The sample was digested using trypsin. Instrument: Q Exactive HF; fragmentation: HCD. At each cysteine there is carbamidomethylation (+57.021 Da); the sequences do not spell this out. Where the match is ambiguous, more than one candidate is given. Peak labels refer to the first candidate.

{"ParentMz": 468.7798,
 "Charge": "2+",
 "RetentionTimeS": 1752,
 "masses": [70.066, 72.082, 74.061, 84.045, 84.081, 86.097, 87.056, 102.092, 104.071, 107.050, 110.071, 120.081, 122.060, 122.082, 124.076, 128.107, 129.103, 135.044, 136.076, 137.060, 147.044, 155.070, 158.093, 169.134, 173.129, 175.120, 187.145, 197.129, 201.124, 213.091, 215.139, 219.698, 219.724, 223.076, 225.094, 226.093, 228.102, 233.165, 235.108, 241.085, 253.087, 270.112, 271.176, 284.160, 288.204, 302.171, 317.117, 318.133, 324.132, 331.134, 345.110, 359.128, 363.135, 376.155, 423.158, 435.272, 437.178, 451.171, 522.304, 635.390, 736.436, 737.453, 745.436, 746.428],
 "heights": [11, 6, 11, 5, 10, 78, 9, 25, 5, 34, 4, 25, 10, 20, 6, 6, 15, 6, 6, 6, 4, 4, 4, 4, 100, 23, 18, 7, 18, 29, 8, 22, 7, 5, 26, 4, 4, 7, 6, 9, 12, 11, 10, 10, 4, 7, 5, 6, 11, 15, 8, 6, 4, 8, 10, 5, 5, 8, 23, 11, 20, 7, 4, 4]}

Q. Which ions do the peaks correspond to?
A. 175.120 -> y1+ +R; 288.204 -> y2+ +I; 435.272 -> y3+ +F; 522.304 -> y4+ +S; 635.390 -> y5+ +L; 736.436 -> y6+ +T; 201.124 -> b2+ +SL; 302.171 -> b3+ +T; 158.093 -> y1-NH3+; 271.176 -> y2-NH3+; 284.160 -> b3-H2O+; 173.129 -> a2+; 187.145 -> int. LT-CO; 197.129 -> int. LT-H2O; 215.139 -> int. LT; 235.108 -> int. SF; 74.061 -> imm(T); 86.097 -> imm(L/I); 120.081 -> imm(F)

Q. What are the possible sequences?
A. {"SLTLSFIR": "almost certain, 99%"}